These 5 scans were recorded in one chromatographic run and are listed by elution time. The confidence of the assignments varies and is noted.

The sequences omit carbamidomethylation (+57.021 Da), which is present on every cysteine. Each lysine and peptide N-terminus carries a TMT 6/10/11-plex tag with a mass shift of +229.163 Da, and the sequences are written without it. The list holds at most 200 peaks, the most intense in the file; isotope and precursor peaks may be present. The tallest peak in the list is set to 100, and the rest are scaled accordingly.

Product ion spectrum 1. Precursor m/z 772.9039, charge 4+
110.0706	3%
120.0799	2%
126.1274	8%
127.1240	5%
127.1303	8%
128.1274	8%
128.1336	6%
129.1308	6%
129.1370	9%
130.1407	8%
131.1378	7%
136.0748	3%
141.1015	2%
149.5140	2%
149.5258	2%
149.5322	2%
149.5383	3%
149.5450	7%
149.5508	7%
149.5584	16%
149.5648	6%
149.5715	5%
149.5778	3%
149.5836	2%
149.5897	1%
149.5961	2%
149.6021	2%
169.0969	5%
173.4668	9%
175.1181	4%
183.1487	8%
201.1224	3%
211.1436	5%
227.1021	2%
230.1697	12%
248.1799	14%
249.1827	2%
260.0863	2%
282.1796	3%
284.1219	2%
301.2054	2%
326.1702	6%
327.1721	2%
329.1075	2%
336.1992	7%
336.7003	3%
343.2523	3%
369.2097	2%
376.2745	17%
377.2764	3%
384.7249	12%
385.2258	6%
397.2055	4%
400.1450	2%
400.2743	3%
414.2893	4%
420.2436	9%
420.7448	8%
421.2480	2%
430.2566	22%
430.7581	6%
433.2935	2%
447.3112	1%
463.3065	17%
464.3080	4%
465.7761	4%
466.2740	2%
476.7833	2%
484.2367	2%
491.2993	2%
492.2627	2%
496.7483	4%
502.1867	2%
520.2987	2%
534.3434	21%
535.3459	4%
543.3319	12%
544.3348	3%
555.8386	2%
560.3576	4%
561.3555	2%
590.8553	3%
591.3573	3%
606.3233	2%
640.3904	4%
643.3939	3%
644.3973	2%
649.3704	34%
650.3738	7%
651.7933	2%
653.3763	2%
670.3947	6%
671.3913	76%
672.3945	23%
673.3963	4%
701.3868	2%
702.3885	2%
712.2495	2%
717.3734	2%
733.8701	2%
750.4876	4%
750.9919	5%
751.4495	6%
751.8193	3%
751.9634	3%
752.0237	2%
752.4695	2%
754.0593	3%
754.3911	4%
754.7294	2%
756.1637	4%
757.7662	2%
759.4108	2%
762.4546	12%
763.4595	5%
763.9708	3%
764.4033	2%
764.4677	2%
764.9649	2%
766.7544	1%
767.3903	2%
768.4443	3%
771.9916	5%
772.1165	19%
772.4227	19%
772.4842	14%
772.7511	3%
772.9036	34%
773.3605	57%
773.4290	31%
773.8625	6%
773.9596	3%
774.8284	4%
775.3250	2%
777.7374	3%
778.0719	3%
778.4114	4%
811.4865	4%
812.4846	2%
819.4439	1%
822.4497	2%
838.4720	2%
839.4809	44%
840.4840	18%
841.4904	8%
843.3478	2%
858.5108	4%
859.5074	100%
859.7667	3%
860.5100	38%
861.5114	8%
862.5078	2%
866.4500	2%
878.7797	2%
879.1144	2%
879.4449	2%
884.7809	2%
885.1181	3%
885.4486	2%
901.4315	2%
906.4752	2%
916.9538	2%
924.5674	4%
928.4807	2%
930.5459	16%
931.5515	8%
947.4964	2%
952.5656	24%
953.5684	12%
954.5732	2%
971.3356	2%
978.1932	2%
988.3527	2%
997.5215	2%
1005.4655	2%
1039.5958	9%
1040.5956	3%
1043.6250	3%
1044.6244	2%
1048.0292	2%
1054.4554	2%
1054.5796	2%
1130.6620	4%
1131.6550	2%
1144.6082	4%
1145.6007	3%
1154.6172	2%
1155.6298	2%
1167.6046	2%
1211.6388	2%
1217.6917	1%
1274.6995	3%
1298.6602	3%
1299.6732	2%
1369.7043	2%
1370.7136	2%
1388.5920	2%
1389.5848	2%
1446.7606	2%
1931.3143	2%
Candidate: IAEQPALSN[Deamidated]GSANGTGNGSSLAPLDASK via the M+2 peak - 0.90
Matched peaks: 126.1274: reporter ion; 127.1240: reporter ion; 127.1303: reporter ion; 128.1274: reporter ion; 128.1336: reporter ion; 129.1308: reporter ion; 129.1370: reporter ion; 130.1407: reporter ion; 131.1378: reporter ion; 141.1015: int. PA-CO; 169.0969: int. PA; 183.1487: int. PL-CO; 201.1224: int. LS; 211.1436: int. PL; 230.1697: cleaved tag; 260.0863: int. SN[Deamidated]G; 282.1796: int. PAL; 326.1702: int. PLD; 327.1721: int. PLD M+1; 343.2523: b1; 369.2097: int. PALS; 376.2745: y1; 377.2764: y1 M+1; 397.2055: int. APLD; 414.2893: b2; 430.2566: y6++; 430.7581: y6++ M+1; 463.3065: y2; 464.3080: y2 M+1; 465.7761: y7++; 466.2740: y7++ M+1; 484.2367: int. PALSN[Deamidated]; 534.3434: y3; 535.3459: y3 M+1; 543.3319: b3; 544.3348: b3 M+1; 643.3939: a4; 644.3973: a4 M+1; 649.3704: y4; 650.3738: y4 M+1; 653.3763: b4-H2O; 671.3913: b4; 672.3945: b4 M+1; 673.3963: b4 M+2; 762.4546: y5; 763.4595: y5 M+1; 764.4677: y5 M+2; 768.4443: b5; 811.4865: a6; 812.4846: a6 M+1; 822.4497: b6-NH3; 839.4809: b6; 840.4840: b6 M+1; 841.4904: b6 M+2; 859.5074: y6; 860.5100: y6 M+1; 861.5114: y6 M+2; 862.5078: y6 M+3; 924.5674: a7; 930.5459: y7; 931.5515: y7 M+1; 952.5656: b7; 953.5684: b7 M+1; 954.5732: b7 M+2; 1039.5958: b8; 1040.5956: b8 M+1; 1043.6250: y8; 1044.6244: y8 M+1; 1130.6620: y9; 1154.6172: b9; 1155.6298: b9 M+1; 1211.6388: b10; 1217.6917: y10; 1274.6995: y11; 1369.7043: b12; 1370.7136: b12 M+1

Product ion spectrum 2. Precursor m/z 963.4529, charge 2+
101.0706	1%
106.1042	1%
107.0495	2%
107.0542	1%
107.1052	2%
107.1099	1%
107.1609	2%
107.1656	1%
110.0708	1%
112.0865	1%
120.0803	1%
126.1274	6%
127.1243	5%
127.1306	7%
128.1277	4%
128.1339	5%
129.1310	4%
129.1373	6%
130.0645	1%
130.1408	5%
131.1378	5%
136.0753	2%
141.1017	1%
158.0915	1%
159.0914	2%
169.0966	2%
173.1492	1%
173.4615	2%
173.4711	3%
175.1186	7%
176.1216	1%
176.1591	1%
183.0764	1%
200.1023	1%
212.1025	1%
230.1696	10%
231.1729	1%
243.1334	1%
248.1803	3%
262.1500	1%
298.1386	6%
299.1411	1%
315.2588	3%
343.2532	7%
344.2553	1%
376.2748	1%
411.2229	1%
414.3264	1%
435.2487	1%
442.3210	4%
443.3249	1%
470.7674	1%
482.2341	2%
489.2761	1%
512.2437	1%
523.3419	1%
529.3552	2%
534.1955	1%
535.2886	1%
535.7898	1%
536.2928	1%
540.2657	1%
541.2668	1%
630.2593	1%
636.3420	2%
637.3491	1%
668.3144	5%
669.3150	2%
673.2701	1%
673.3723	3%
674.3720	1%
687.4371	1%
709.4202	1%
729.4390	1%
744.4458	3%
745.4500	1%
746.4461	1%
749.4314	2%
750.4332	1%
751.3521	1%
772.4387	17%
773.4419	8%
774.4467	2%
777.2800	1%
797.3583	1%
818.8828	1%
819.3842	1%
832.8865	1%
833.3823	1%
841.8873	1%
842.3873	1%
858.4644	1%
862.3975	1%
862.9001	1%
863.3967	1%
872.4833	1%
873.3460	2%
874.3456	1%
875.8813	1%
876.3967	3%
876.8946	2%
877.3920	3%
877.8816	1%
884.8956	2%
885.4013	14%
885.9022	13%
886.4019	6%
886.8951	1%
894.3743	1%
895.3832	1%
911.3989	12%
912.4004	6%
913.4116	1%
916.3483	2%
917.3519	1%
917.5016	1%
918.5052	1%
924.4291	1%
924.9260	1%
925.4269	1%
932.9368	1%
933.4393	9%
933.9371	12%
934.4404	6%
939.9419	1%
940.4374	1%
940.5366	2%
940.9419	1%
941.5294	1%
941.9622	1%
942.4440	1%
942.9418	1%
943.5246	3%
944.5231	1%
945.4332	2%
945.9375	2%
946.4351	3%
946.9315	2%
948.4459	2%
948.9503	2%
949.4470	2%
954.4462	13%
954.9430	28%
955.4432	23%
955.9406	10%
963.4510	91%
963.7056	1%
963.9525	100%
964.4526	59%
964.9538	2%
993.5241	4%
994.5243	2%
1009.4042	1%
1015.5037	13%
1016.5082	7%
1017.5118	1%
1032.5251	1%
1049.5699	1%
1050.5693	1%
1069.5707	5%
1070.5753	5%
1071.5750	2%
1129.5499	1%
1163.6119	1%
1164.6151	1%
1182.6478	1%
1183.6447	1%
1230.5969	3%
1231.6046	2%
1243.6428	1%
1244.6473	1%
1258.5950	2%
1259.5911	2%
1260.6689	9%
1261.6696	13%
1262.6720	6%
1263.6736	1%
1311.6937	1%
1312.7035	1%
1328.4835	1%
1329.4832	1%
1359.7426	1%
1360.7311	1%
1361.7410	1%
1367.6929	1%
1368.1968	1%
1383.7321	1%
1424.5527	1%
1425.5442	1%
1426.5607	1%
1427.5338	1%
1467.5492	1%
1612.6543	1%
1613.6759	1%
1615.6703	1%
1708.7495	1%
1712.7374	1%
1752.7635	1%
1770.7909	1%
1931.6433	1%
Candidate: LVSWYDNEWGYSR with a sodium ion in place of a proton (+21.982 Da) (unlocalised) - 0.90
Matched peaks: 112.0865: immonium R-NH3; 126.1274: reporter ion; 127.1243: reporter ion; 127.1306: reporter ion; 128.1277: reporter ion; 128.1339: reporter ion; 129.1310: reporter ion; 129.1373: reporter ion; 130.1408: reporter ion; 131.1378: reporter ion; 136.0753: immonium Y; 158.0915: y1-NH3; 159.0914: immonium W; 175.1186: y1; 176.1216: y1 M+1; 230.1696: cleaved tag; 231.1729: cleaved tag M+1; 262.1500: y2; 315.2588: a1; 343.2532: b1; 344.2553: b1 M+1; 414.3264: a2; 442.3210: b2; 443.3249: b2 M+1; 482.2341: y4; 529.3552: b3; 668.3144: y5; 669.3150: y5 M+1; 797.3583: y6; 894.3743: y7-NH3; 895.3832: y7-NH3 M+1; 911.3989: y7; 912.4004: y7 M+1; 913.4116: y7 M+2; 954.4462: prec-H2O++; 954.9430: prec-NH3++; 955.4432: prec-NH3++ M+1; 955.9406: prec-NH3++ M+2; 963.4510: prec++; 963.9525: prec++ M+1; 964.4526: prec++ M+2; 964.9538: prec++ M+3; 1015.5037: b6; 1016.5082: b6 M+1; 1017.5118: b6 M+2; 1129.5499: b7; 1230.5969: a8; 1231.6046: a8 M+1; 1258.5950: b8; 1259.5911: b8 M+1; 1467.5492: y11-NH3

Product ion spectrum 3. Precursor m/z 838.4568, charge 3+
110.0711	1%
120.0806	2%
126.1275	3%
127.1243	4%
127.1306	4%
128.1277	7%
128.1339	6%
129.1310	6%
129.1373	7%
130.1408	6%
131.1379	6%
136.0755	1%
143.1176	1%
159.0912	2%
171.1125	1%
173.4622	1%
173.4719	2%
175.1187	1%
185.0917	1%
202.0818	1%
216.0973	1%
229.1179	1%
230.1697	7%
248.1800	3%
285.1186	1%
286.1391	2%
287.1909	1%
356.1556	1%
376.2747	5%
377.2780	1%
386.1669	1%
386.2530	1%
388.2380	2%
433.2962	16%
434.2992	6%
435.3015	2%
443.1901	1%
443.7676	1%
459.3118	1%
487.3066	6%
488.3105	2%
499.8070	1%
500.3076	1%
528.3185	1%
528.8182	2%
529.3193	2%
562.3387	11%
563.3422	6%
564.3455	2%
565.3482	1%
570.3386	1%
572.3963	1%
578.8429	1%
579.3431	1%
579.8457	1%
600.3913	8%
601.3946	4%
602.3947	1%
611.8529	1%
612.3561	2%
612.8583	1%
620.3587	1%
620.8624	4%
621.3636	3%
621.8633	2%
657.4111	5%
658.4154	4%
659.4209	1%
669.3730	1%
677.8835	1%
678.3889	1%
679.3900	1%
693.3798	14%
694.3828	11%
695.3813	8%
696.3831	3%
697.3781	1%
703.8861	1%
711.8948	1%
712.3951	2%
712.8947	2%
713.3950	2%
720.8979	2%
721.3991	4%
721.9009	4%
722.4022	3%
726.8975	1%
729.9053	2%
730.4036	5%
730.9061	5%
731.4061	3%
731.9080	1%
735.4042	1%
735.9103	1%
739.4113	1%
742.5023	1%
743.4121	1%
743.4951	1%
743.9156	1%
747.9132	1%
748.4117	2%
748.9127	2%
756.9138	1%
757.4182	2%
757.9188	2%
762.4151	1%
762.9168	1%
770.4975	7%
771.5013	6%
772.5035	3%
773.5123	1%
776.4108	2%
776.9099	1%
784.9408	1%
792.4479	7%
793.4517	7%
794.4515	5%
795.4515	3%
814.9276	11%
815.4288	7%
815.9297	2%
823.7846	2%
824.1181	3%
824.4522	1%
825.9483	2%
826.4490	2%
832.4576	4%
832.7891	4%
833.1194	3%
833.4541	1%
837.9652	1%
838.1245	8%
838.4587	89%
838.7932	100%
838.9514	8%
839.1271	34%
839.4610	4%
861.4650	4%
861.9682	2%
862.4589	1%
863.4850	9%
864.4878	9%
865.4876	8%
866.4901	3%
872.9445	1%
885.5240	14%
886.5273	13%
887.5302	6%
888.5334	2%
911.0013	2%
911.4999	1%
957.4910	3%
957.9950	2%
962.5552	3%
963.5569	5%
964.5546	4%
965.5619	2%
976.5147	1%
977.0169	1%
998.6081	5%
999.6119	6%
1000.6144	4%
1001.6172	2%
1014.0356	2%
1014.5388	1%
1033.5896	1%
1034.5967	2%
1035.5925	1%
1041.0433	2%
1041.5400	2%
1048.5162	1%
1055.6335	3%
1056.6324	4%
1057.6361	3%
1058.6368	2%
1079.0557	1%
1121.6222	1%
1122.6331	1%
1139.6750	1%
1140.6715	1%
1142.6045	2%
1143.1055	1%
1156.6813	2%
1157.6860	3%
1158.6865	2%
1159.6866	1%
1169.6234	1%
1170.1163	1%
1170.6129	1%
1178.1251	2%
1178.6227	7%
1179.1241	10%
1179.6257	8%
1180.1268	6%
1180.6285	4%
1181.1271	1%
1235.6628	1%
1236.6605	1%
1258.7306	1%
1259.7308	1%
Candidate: no confident match

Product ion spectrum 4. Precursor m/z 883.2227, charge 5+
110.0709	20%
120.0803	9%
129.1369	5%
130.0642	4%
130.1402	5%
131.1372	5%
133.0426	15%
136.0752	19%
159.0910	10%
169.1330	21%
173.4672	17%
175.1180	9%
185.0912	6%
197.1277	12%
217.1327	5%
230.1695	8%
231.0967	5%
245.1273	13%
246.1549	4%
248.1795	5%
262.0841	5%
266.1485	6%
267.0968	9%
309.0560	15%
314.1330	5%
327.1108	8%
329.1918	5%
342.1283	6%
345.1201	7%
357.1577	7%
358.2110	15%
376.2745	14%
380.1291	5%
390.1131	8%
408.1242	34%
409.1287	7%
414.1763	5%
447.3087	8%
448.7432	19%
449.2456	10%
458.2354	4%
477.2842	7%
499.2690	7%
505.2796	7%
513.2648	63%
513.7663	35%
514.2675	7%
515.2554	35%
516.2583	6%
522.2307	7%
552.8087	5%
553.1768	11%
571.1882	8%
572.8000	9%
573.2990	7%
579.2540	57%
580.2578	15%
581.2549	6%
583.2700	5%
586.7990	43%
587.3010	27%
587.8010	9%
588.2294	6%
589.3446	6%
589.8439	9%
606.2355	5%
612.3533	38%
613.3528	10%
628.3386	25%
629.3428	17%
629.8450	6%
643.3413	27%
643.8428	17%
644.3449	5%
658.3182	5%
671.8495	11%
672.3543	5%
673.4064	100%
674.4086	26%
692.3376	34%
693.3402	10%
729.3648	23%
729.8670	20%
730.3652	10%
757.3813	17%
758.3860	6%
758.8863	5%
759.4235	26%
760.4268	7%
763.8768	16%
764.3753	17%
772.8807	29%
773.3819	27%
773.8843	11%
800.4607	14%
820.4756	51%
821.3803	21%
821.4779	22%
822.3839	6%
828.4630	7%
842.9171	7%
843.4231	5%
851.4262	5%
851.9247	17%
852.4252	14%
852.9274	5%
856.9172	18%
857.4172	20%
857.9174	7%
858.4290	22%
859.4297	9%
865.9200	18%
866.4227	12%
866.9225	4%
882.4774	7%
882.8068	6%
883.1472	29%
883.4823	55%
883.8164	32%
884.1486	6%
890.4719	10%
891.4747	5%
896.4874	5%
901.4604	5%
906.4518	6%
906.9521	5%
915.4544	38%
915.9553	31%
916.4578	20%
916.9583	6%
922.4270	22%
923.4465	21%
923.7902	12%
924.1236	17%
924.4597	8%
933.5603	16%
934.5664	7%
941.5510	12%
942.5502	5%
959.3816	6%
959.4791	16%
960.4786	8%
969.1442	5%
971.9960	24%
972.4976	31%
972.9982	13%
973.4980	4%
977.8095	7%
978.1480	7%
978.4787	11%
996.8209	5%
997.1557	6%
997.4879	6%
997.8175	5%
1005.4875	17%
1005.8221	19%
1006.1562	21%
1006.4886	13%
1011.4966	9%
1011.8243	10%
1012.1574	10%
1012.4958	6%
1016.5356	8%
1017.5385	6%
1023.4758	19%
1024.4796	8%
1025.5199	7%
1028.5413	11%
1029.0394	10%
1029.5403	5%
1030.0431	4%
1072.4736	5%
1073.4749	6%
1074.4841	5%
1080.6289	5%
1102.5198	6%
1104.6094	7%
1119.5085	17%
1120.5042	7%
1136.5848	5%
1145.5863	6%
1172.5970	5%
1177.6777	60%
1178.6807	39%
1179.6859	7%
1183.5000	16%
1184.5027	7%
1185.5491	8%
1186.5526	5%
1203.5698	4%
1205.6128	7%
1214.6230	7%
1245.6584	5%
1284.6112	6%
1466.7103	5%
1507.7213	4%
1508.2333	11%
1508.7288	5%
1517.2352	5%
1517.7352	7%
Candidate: GPIDFHEFIGDSWVILFSHPEDYTPVCTTELGEM[Oxidation]AR via the M+1 peak - 0.99
Matched peaks: 110.0709: immonium H; 120.0803: immonium F; 129.1369: reporter ion; 130.1402: reporter ion; 131.1372: reporter ion; 133.0426: immonium C(cam); 136.0752: immonium Y; 159.0910: immonium W; 169.1330: int. PV-CO; 175.1180: y1; 197.1277: int. PV; 230.1695: cleaved tag; 231.0967: int. TE; 246.1549: y2; 262.0841: int. CT; 329.1918: y3-CH4SO; 342.1283: int. PED; 357.1577: int. PVC; 414.1763: int. FHE; 448.7432: b6++; 449.2456: b6++ M+1; 458.2354: y4-CH4SO; 513.2648: b7++; 513.7663: b7++ M+1; 514.2675: b7++ M+2; 515.2554: y5-CH4SO; 516.2583: y5-CH4SO M+1; 522.2307: y4; 579.2540: y5; 580.2578: y5 M+1; 586.7990: b8++; 587.3010: b8++ M+1; 587.8010: b8++ M+2; 606.2355: int. PEDYT; 612.3533: b4; 613.3528: b4 M+1; 628.3386: y6-CH4SO; 629.3428: y6-CH4SO M+1; 643.3413: b9++; 643.8428: b9++ M+1; 644.3449: b9++ M+2; 671.8495: b10++; 672.3543: b10++ M+1; 692.3376: y6; 693.3402: y6 M+1; 729.3648: b11++; 729.8670: b11++ M+1; 730.3652: b11++ M+2; 757.3813: y7-CH4SO; 758.3860: y7-CH4SO M+1; 759.4235: b5; 760.4268: b5 M+1; 763.8768: b12-H2O++; 764.3753: b12-H2O++ M+1; 772.8807: b12++; 773.3819: b12++ M+1; 773.8843: b12++ M+2; 821.3803: y7; 822.3839: y7 M+1; 856.9172: b13-H2O++; 857.4172: b13-H2O++ M+1; 857.9174: b13-H2O++ M+2; 858.4290: y8-CH4SO; 859.4297: y8-CH4SO M+1; 865.9200: b13++; 866.4227: b13++ M+1; 866.9225: b13++ M+2; 896.4874: b6; 906.4518: b14-H2O++; 906.9521: b14-H2O++ M+1; 915.4544: b14++; 915.9553: b14++ M+1; 916.4578: b14++ M+2; 916.9583: b14++ M+3; 922.4270: y8; 923.4465: b22+++; 959.4791: y9-CH4SO; 960.4786: y9-CH4SO M+1; 971.9960: b15++; 972.4976: b15++ M+1; 972.9982: b15++ M+2; 973.4980: b15++ M+3; 977.8095: b23+++; 978.1480: b23+++ M+1; 978.4787: b23+++ M+2; 1011.4966: b24+++; 1011.8243: b24+++ M+1; 1012.1574: b24+++ M+2; 1012.4958: b24+++ M+3; 1023.4758: y9; 1024.4796: y9 M+1; 1025.5199: b7; 1028.5413: b16++; 1029.0394: b16++ M+1; 1029.5403: b16++ M+2; 1030.0431: b16++ M+3; 1119.5085: y10-CH4SO; 1120.5042: y10-CH4SO M+1; 1136.5848: b18-H2O++; 1145.5863: b18++; 1172.5970: b8; 1183.5000: y10; 1184.5027: y10 M+1; 1507.7213: b24-H2O++; 1508.2333: b24-H2O++ M+1; 1508.7288: b24-H2O++ M+2

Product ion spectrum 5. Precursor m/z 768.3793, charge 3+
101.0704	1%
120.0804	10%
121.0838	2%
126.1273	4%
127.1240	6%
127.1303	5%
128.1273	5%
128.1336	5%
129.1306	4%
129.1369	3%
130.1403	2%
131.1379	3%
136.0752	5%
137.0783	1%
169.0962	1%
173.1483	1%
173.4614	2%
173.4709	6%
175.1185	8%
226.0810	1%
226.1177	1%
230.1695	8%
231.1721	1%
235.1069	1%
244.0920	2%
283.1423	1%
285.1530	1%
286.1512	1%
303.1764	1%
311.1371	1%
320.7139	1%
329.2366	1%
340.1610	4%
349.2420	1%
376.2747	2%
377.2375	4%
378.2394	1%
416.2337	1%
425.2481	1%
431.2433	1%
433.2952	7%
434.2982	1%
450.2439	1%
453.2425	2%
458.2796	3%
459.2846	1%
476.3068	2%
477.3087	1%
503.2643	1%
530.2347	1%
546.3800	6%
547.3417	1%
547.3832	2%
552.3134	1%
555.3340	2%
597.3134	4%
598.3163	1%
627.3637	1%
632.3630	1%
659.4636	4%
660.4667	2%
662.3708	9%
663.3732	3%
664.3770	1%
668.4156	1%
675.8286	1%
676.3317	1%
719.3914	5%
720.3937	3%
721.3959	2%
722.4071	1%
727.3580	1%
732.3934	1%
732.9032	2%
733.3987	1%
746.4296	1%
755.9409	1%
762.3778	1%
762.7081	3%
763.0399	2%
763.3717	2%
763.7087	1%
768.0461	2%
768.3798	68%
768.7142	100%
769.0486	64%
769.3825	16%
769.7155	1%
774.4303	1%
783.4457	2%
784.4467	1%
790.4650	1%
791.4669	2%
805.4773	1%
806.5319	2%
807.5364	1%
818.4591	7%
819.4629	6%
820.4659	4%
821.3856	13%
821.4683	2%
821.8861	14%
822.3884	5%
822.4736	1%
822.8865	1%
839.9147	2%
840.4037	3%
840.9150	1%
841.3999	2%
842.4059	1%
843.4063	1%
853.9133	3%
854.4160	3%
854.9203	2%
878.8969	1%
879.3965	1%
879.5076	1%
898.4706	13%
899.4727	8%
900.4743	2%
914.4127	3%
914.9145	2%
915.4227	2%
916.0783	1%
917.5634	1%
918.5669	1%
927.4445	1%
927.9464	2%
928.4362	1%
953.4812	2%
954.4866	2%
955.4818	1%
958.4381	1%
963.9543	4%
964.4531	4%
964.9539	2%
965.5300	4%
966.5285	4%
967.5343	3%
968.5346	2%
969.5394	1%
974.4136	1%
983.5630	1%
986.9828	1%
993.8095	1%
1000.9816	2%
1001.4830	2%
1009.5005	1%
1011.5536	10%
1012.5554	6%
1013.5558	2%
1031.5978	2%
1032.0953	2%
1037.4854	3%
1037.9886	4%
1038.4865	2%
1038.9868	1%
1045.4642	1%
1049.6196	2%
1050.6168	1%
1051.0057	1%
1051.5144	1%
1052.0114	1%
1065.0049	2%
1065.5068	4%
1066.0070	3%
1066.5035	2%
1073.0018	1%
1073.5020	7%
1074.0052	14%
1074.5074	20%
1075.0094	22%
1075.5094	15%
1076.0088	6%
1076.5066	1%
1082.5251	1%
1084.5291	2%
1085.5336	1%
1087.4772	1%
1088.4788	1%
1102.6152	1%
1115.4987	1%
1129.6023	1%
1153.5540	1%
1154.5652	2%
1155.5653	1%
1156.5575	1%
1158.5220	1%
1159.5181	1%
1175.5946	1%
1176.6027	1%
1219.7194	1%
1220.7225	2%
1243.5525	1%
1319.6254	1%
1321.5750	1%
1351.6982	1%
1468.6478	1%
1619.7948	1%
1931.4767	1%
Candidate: FVADGVFYAELNEFFQR, carrying a sodium ion in place of a proton (+21.982 Da) at an undetermined site - 0.90
Matched peaks: 101.0704: immonium Q; 120.0804: immonium F; 121.0838: immonium F M+1; 126.1273: reporter ion; 127.1240: reporter ion; 127.1303: reporter ion; 128.1273: reporter ion; 128.1336: reporter ion; 129.1306: reporter ion; 129.1369: reporter ion; 130.1403: reporter ion; 131.1379: reporter ion; 136.0752: immonium Y; 137.0783: immonium Y M+1; 175.1185: y1; 230.1695: cleaved tag; 231.1721: cleaved tag M+1; 244.0920: int. ADG; 286.1512: y2-NH3; 303.1764: y2; 349.2420: a1; 377.2375: b1; 378.2394: b1 M+1; 450.2439: y3; 476.3068: b2; 477.3087: b2 M+1; 547.3417: b3; 597.3134: y4; 598.3163: y4 M+1; 662.3708: b4; 663.3732: b4 M+1; 664.3770: b4 M+2; 719.3914: b5; 720.3937: b5 M+1; 721.3959: b5 M+2; 762.3778: prec-H2O+++; 762.7081: prec-NH3+++; 763.0399: prec-NH3+++ M+1; 763.3717: prec-NH3+++ M+2; 763.7087: prec-NH3+++ M+3; 768.3798: prec+++; 768.7142: prec+++ M+1; 769.0486: prec+++ M+2; 769.3825: prec+++ M+3; 790.4650: a6; 818.4591: b6; 819.4629: b6 M+1; 820.4659: b6 M+2; 821.3856: y13++; 821.4683: b6 M+3; 821.8861: y13++ M+1; 822.3884: y13++ M+2; 822.8865: y13++ M+3; 840.4037: y6; 841.3999: y6 M+1; 842.4059: y6 M+2; 843.4063: y6 M+3; 878.8969: y14++; 879.3965: y14++ M+1; 914.4127: y15++; 914.9145: y15++ M+1; 915.4227: y15++ M+2; 953.4812: y7; 954.4866: y7 M+1; 955.4818: y7 M+2; 963.9543: y16++; 964.4531: y16++ M+1; 964.9539: y16++ M+2; 965.5300: b7; 966.5285: b7 M+1; 967.5343: b7 M+2; 968.5346: b7 M+3; 1087.4772: y8-NH3; 1088.4788: y8-NH3 M+1; 1158.5220: y9-NH3; 1159.5181: y9-NH3 M+1; 1321.5750: y10-NH3; 1468.6478: y11-NH3

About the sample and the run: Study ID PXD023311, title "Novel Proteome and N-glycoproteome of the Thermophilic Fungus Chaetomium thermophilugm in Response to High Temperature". organism=Thermochaetoides thermophila. The protease used was trypsin. Recorded with HCD fragmentation (instrument: Q Exactive Plus).